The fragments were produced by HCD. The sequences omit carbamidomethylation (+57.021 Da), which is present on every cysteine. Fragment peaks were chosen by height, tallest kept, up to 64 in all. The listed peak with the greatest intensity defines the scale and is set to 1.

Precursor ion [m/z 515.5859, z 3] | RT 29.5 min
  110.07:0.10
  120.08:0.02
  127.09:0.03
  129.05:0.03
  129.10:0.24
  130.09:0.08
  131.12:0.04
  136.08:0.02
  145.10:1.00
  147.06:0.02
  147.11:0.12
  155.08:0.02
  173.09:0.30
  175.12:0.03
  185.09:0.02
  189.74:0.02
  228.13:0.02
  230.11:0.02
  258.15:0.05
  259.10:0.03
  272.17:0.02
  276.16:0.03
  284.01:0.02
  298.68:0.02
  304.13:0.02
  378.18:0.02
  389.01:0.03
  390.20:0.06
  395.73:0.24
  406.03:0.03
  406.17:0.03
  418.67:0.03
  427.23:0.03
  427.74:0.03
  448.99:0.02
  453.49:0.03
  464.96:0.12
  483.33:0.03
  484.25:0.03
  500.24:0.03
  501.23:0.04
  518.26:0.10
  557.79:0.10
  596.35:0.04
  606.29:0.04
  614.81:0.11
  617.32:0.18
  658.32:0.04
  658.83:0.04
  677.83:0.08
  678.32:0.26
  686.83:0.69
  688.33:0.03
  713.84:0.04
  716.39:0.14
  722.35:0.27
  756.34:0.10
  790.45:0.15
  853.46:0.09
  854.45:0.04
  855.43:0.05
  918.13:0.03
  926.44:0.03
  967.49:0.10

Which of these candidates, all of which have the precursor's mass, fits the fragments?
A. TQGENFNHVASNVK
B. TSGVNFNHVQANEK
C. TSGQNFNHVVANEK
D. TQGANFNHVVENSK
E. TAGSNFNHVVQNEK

E fits best.

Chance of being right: 0.99
Fragment matches:
| m/z | ion |
|---|---|
| 110.07 | imm(H) |
| 120.08 | imm(F) |
| 129.10 | y1-H2O+ |
| 130.09 | y1-NH3+ |
| 145.10 | a2+ |
| 147.11 | y1+ |
| 155.08 | b2-H2O+ |
| 173.09 | b2+ |
| 228.13 | internal VQ |
| 230.11 | b3+ |
| 258.15 | y2-H2O+ |
| 259.10 | internal GSN |
| 276.16 | y2+ |
| 390.20 | y3+ |
| 406.17 | internal GSNF |
| 427.23 | y7++ |
| 484.25 | y8++ |
| 500.24 | y4-H2O+ |
| 501.23 | y4-NH3+ |
| 518.26 | y4+ |
| 557.79 | y9++ |
| 606.29 | y10-NH3++ |
| 614.81 | y10++ |
| 617.32 | y5+ |
| 658.32 | y11++ |
| 658.83 | y11++ isotope |
| 677.83 | y12-H2O++ |
| 678.32 | y12-NH3++ |
| 686.83 | y12++ |
| 713.84 | y13-NH3++ |
| 716.39 | y6+ |
| 722.35 | y13++ |
| 853.46 | y7+ |
| 967.49 | y8+ |